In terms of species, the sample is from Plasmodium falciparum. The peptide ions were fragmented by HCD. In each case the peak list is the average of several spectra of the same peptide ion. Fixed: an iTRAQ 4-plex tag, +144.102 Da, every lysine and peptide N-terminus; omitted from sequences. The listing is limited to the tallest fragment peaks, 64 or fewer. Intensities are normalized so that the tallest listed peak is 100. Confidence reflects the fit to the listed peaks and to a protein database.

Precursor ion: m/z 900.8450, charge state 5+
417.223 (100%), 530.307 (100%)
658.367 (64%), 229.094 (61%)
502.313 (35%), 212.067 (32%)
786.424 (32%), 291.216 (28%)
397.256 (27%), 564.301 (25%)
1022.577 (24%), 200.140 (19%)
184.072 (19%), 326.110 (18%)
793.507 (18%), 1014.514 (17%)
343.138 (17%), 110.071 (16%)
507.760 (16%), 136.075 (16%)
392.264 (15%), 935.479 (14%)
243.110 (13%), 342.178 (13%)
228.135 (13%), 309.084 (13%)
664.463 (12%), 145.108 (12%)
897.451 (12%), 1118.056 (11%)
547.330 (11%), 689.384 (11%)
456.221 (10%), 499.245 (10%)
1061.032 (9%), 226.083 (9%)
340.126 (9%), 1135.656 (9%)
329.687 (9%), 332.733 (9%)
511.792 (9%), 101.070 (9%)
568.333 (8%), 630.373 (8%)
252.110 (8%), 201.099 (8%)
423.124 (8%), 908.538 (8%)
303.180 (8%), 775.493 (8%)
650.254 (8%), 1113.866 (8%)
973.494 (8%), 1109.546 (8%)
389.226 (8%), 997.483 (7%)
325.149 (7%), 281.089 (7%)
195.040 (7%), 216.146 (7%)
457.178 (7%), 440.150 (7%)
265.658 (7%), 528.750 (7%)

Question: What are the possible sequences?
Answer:
#1 ASNIQQNNLNNNNNINNNINHNNNTYNQINDEKTK 0.99

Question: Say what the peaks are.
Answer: 291.216 = y1 | 392.264 = y2 | 664.463 = y3 | 332.733 = y3++ | 793.507 = y4 | 397.256 = y4++ | 908.538 = y5 | 1022.577 = y6 | 511.792 = y6++ | 1135.656 = y7 | 568.333 = y7++ | 689.384 = y9++ | 935.479 = y13++ | 1061.032 = y15++ | 1118.056 = y16++ | 897.451 = y20+++ | 216.146 = b1 | 303.180 = b2 | 417.223 = b3 | 530.307 = b4 | 658.367 = b5 | 786.424 = b6 | 1014.514 = b8 | 775.493 = y4-H2O | 997.483 = b8-NH3 | 389.226 = a3 | 502.313 = a4 | 630.373 = a5 | 200.140 = int. NI-CO | 201.099 = int. NN-CO | 228.135 = int. NI | 229.094 = int. NN | 243.110 = int. QN | 252.110 = int. NH | 342.178 = int. NNL | 343.138 = int. NNN | 456.221 = int. NNLN | 457.178 = int. NNNN | 101.070 = imm. Q | 110.071 = imm. H | 136.075 = imm. Y | 145.108 = intact tag